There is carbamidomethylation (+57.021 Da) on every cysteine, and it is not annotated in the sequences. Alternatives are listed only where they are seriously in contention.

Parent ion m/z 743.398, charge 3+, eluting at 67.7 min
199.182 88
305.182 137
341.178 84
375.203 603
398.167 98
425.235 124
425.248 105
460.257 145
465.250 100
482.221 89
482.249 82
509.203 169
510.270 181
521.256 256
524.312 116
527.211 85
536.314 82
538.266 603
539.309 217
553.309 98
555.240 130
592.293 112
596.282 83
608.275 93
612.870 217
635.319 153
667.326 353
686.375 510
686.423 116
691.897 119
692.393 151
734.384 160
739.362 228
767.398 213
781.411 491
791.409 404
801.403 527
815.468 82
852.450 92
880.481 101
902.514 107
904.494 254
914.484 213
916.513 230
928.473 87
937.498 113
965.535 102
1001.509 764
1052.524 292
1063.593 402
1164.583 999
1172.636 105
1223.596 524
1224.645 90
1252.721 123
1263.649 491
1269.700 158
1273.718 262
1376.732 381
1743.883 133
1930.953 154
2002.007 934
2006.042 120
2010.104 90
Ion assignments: 539.309 is y5, 686.375 is y6, 801.403 is y7, 914.484 is y8, 1001.509 is y9, 1164.583 is y10, 1263.649 is y11, 1376.732 is y12, 1930.953 is y18, 2002.007 is y19, 852.450 is b9, 965.535 is b10, 928.473 is y17-H2O²⁺, 199.182 is a2, 524.312 is internal PDVLV
Proposed peptide: LLAGEGPDVLVYSLDFGGHLR (confidence 0.99)
Chemical formula: C102H158N26O30 | Calculated mass: 2227.1637 Da | Matched intensity: 38% | Backbone bonds with an ion: 10 of 20 | Species: Homo sapiens

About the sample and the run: The sample was prepared from Homo sapiens. The study asks which C-terminal tail residues of glucagon-family class B1 GPCRs (GCGR, GIPR, GLP-1R) become phosphorylated after agonist stimulation. In this bottom-up dataset, HEK293-derived cells transiently expressing FLAG-tagged GCGR or GIPR were stimulated for 10 min with 1 µM native peptide agonist or DMSO vehicle. In a further GCGR experiment, cells were treated with a biotinylated agonist or antagonist and the receptor was enriched on streptavidin. Receptors were immunoprecipitated or enriched and digested with trypsin for phosphopeptide quantification. Proteolysis: trypsin.